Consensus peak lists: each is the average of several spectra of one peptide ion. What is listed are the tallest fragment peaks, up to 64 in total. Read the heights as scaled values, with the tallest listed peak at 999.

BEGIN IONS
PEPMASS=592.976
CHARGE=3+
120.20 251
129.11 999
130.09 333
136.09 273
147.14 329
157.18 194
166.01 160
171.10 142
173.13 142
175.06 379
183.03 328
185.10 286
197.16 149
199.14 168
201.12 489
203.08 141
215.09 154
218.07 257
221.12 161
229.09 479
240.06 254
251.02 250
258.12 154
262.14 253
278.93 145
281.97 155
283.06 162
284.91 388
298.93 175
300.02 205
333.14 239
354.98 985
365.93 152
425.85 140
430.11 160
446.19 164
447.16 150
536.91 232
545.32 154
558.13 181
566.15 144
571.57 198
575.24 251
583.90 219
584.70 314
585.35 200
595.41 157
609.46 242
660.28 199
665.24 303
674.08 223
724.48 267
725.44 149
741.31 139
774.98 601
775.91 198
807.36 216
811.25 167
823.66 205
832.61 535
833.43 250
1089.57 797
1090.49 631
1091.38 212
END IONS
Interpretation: IDTTEKPGQFSNQIAK - 0.99
Mods: none; Molecular formula: C77H125N21O27; Theoretical neutral mass: 1775.9054 Da; Share of listed intensity explained: 37%; Bond coverage: 9 of 15; Order not fixed by the main ion series: P7-Q9, S11-I14
Marked peaks:
120.20 imm F
129.11 y1-H2O
147.14 y1
201.12 a2
218.07 y2
229.09 b2
545.32 y10²⁺
609.46 y11²⁺
660.28 y6
674.08 y12²⁺
774.98 y14²⁺
807.36 y7
832.61 y15²⁺
1089.57 y10
1090.49 y10 isotope

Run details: The biological source of the sample is Zea mays. Fragmentation used: HCD. Expect fragment mass errors of up to 0.5 m/z.